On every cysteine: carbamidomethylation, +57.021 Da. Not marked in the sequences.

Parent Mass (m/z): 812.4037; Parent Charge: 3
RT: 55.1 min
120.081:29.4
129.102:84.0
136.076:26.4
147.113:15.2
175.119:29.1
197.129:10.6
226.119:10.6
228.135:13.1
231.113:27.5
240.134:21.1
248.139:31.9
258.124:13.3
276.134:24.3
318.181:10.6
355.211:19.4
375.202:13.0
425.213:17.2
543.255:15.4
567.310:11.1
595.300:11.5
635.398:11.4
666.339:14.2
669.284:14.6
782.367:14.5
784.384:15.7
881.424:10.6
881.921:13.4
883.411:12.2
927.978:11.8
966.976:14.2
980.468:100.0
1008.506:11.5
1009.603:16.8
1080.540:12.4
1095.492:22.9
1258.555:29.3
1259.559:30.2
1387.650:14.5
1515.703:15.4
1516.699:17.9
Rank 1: QFVQGIFVEKYDPTIEDSYR isolated at M+1
Confidence: 0.90
Monoisotopic mass: 2433.1852 Da
Observed mass: 2434.189 Da (M+1 peak)
Peak labels: 120.081 imm F, 136.076 imm Y, 175.119 y1, 228.135 int. VQ, 248.139 a2, 258.124 b2-H2O, 276.134 b2, 318.181 int. GIF, 375.202 b3, 425.213 y3, 543.255 b5-NH3, 669.284 y5, 782.367 y6, 881.424 y14 2+, 881.921 y14 2+ isotope, 883.411 y7, 980.468 y8, 1095.492 y9, 1258.555 y10, 1259.559 y10 isotope, 1515.703 y12, 1516.699 y12 isotope

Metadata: Sample source (organism): Homo sapiens. The sample: clinical group: histologically normal; time: adult; material: natural killer cells; extract: basic reversed-phase peptide fractionation; method: basic reversed-phase fractionation, LTQ Orbitrap Elite; fraction: 02. Precursors were fragmented using HCD.